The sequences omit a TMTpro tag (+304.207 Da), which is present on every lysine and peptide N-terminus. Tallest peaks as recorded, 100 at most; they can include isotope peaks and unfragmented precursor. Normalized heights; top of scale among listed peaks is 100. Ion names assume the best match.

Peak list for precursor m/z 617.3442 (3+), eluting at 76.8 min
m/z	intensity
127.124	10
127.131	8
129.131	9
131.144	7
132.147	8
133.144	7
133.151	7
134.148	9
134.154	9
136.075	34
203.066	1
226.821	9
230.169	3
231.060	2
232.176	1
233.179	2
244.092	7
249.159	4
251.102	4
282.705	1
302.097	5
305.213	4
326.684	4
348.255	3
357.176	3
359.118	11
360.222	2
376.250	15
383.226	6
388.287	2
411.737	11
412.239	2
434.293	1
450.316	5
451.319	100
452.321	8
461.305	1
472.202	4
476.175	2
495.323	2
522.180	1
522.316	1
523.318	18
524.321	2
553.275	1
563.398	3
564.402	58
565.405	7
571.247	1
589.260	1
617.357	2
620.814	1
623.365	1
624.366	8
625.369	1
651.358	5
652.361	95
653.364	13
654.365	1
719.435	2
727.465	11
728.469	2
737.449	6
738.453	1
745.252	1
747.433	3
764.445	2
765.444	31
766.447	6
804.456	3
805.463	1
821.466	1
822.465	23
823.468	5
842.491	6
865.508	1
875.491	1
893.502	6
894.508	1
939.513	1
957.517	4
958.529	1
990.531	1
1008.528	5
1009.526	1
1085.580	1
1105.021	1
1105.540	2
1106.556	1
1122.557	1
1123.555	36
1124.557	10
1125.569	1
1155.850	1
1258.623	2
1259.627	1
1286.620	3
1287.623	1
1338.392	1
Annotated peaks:
127.124 tag reporter
127.131 tag reporter
129.131 tag reporter
131.144 tag reporter
132.147 tag reporter
133.144 tag reporter
133.151 tag reporter
134.148 tag reporter
134.154 tag reporter
136.075 imm(Y)
203.066 internal DD-28
231.060 internal DD
244.092 internal GAD
282.705 y2^2+
302.097 internal ADD
305.213 intact tag
348.255 a1
357.176 internal IGAD
359.118 internal GADD
376.250 b1
434.293 y1-17
451.319 y1
452.321 y1 13C
495.323 a2
523.318 b2
524.321 b2 13C
564.402 y2
565.405 y2 13C
624.366 a3
625.369 a3 13C
652.361 b3
653.364 b3 13C
654.365 b3 13C2
727.465 y3
728.469 y3 13C
737.449 a4
738.453 a4 13C
747.433 b4-18
765.444 b4
766.447 b4 13C
804.456 b5-18
805.463 b5-18 13C
822.465 b5
823.468 b5 13C
842.491 y4
865.508 a6
875.491 b6-18
893.502 b6
894.508 b6 13C
939.513 y5-18
957.517 y5
958.529 y5 13C
1008.528 b7
1009.526 b7 13C
1085.580 y7
1105.540 b8-18
1123.555 b8
1124.557 b8 13C
1125.569 b8 13C2
1258.623 a9
1259.627 a9 13C
1286.620 b9
1287.623 b9 13C
Ranked matches: {"AFEIGADDYIK": "99%"}
Precursor error: -0.6 ppm
Explained intensity: 88%
Backbone bonds with an ion: 10 of 10
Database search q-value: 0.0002
Protein's organism: Bdellovibrio bacteriovorus
Neutral mass: 1849.011 Da

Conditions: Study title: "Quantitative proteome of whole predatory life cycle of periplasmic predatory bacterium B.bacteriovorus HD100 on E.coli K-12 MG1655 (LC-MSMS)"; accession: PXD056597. Taxonomy: Bdellovibrio bacteriovorus HD100. Sample conditions: strain: HD100 and K-12 MG1655; material: cell pellet; genotype: wild type; medium: Ca/HEPES buffer. Digestion of the proteins employed trypsin. Instrument | Orbitrap Fusion Lumos.